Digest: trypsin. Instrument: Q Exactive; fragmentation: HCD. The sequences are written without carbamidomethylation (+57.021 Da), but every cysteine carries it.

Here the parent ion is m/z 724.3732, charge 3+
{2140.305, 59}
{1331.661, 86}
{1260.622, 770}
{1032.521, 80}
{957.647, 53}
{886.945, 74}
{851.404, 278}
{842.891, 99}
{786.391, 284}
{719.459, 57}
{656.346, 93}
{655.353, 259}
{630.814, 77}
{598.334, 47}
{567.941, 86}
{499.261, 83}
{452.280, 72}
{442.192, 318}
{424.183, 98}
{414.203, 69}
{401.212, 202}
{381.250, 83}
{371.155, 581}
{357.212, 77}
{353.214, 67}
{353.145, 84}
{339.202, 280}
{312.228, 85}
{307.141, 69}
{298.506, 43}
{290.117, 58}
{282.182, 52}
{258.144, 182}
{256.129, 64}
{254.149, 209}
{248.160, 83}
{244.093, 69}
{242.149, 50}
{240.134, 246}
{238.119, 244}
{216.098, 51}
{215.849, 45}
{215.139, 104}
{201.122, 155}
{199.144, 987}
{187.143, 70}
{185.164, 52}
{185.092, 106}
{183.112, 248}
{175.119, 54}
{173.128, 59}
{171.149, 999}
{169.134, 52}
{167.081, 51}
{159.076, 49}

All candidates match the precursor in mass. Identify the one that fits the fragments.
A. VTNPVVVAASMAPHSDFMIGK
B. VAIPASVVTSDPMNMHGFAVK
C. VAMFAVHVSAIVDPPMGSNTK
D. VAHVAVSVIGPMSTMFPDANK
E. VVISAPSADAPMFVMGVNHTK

Select E (VVISAPSADAPMFVMGVNHTK). The b and y ions that match come to 1 for A, 2 for B, 1 for C, 0 for D and 12 for E.

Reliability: secure, 99%
Interpreted peaks: [(171.15, "a2"), (199.14, "b2"), (1260.62, "y11"), (371.16, "internal-PSAD"), (442.19, "internal-PSADA"), (786.39, "y7"), (851.40, "y16^2"), (655.35, "y6"), (183.11, "internal-IS-H2O"), (238.12, "internal-SAP-H2O"), (201.12, "internal-IS"), (185.09, "internal-PS"), (842.89, "y16-NH3^2"), (1331.66, "y12"), (312.23, "b3"), (499.26, "y4"), (248.16, "y2"), (381.25, "b4-H2O"), (1032.52, "y9"), (630.81, "y11^2"), (256.13, "internal-SAP"), (173.13, "internal-IS-CO"), (167.08, "internal-PS-H2O"), (159.08, "internal-SA"), (598.33, "y5")]